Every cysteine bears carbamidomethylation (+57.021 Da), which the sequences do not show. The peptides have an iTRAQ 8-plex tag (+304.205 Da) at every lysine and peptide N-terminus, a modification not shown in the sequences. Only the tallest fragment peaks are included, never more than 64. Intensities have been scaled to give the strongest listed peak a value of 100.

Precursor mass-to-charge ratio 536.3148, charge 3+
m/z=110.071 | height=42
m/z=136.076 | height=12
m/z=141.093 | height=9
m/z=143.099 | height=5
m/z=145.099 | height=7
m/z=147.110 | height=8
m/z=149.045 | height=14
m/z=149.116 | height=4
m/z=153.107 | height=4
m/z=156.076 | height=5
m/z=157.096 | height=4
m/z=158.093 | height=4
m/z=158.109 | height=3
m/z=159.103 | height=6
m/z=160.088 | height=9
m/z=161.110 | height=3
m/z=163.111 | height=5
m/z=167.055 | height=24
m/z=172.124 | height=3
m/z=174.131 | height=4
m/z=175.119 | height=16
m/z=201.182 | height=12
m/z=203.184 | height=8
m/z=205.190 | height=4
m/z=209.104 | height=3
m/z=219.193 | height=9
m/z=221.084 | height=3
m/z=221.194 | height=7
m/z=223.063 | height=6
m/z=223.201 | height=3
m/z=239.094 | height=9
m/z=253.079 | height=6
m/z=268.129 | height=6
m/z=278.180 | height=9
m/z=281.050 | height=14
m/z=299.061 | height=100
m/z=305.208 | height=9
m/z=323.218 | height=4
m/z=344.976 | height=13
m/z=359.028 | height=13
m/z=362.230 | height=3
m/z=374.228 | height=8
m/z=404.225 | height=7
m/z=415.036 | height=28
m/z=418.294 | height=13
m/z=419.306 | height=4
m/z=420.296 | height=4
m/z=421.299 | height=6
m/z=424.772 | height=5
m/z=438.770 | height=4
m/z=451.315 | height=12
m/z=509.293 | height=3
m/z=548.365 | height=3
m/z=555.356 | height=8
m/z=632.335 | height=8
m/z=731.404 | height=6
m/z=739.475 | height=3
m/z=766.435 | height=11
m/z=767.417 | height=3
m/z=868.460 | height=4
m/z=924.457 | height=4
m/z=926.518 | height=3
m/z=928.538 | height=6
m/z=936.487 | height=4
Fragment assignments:
| m/z | ion |
|---|---|
| 175.119 | y1 +R |
| 404.225 | y3 +TQ |
| 632.335 | y5 +ID |
| 731.404 | y6 +V |
| 868.460 | y7 +H |
| 418.294 | b1 +I |
| 555.356 | b2 +H |
| 278.180 | b2++ |
| 739.475 | b4 +IA |
| 438.770 | b5++ +H |
| 158.093 | y1-NH3 |
| 110.071 | imm H |
Candidate sequences:
- IHIAHVIDTQR, probability 0.99
Mods: only the fixed ones
Molecular formula: C64[13C]7H119N22[15N]O19
Precursor mass error: -2.0 ppm
Bonds covered: 7 of 10
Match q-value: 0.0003
Protein's organism: Penaeus vannamei
Neutral mass: 1605.923 Da

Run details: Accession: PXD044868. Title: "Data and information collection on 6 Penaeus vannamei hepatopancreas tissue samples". The sample was taken from Penaeus vannamei. Conditions of this sample: material: hepatopancreas; treatment: white spot syndrome virus infection; time: 12 h post infection. The digesting enzyme was trypsin. Recorded on Q Exactive HF.